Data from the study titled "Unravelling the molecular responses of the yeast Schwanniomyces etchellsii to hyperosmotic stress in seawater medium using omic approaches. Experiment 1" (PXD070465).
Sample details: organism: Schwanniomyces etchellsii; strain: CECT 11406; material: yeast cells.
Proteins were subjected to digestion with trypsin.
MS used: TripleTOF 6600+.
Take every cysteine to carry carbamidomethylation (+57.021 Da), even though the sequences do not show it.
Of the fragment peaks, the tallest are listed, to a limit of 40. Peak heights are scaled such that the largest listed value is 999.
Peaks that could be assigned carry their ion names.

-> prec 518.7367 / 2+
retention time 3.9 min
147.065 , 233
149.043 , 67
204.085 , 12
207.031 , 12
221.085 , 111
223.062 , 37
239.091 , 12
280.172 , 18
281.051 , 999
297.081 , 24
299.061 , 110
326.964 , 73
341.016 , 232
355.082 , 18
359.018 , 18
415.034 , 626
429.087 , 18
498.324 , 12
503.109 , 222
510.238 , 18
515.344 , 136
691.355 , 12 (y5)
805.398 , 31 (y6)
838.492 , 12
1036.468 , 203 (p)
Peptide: CANCVKER
Match probability: 0.90
Modified residues: only the fixed ones
Molecular formula: C39H69N15O14S2
Precursor error: -0.1 ppm
Bond coverage: 2 of 7
Measured neutral mass: 1035.459 Da